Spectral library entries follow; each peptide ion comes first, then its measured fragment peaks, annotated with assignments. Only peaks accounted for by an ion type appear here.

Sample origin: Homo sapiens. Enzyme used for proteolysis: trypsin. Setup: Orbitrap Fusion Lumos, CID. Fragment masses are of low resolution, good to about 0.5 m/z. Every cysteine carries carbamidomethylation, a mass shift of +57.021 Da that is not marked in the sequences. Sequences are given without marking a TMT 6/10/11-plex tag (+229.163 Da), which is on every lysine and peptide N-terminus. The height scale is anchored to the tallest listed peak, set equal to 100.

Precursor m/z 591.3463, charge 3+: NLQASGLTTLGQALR
288.2  17 y2
359.3  10 y3
457.3  22 b2
487.4  20 y4
498.9  7 b8-18^2
507.9  19 b8^2
527.4  7 y5-17
544.4  100 y5
545.3  8 y5 iso1
549.4  50 b9-18^2
558.4  7 b9^2
585.4  16 b3
606.0  93 b10-18^2
615.0  14 b10^2
643.4  22 b11^2
656.5  6 b4
657.5  20 y6
707.5  5 b12^2
743.1  75 b13^2
758.5  14 y7
799.6  43 b14^2
859.5  13 y8
913.6  7 b7
1097.7  6 b9-18
Reliability: very high, 99%

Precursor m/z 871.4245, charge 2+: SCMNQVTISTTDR
477.2  17 b2
579.4  34 y5
692.4  17 y6
722.4  23 b4
793.5  49 y7
822.5  100 a5
862.7  97 prec-18^2
949.5  56 b6
1020.7  23 y9
1032.5  15 b7-18
1050.5  43 b7
1134.7  32 y10
1145.7  29 b8-18
1163.6  43 b8
1250.7  18 b9
1265.7  17 y11
1425.7  30 y12
1567.8  98 b12
Reliability: very high, 99%

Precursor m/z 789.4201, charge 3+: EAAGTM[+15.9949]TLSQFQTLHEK
376.3  18 y1
501.4  100 b3
502.4  43 b3 iso1
505.4  16 y2
630.4  15 y8^2
642.4  35 y3
889.5  17 b7-18
984.6  15 y6
1020.6  15 b8
1259.7  28 y8
Reliability: very high, 99%

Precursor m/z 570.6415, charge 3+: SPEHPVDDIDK
340.8  29 b4^2
376.3  34 y1
389.3  10 b5^2
438.8  33 b6^2
491.3  52 y2
496.3  36 b7^2
515.8  94 y7^2
543.5  33 b3
553.9  80 b8^2
564.7  22 prec-18^3
604.4  27 y3
610.4  25 b9^2
652.4  9 a4
668.0  32 b10^2
680.4  100 b4
719.5  25 y4
834.5  57 y5
1030.7  10 y7
Reliability: very high, 99%